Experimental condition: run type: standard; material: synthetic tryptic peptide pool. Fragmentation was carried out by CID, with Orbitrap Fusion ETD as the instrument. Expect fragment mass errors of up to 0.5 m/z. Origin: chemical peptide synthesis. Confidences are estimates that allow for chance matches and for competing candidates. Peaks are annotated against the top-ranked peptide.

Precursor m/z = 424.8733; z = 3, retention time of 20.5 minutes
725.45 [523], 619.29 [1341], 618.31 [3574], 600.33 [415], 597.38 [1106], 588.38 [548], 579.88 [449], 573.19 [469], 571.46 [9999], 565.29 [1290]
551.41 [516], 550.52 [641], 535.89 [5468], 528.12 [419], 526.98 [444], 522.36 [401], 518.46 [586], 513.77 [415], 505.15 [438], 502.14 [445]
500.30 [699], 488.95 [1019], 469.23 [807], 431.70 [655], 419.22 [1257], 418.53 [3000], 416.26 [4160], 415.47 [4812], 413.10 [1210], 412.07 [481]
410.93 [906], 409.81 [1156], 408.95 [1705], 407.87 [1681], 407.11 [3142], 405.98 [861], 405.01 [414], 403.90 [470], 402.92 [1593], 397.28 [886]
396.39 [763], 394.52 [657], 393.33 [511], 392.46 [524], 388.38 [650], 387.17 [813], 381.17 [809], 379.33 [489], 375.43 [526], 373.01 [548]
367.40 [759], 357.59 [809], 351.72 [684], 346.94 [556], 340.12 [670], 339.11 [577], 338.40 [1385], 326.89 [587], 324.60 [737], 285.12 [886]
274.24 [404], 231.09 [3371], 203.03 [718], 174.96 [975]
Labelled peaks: 174.96 is y1 +R; 469.23 is y3 +FF; 597.38 is y5 +GA; 431.70 is y8(2+) +HGA; 500.30 is y9(2+) +H; 535.89 is y10(2+) +A; 357.59 is y10(3+); 571.46 is y11(2+) +A; 381.17 is y11(3+); 203.03 is b2 +MA; 338.40 is b7(2+); 402.92 is b9(2+) +GA
Best hit: MAAHHGAGAFFR (almost certain, 99%)
Modified residues: none
Molecular formula: C57H81N19O13S
Share of listed intensity explained: 31%
Bonds covered: 7 of 11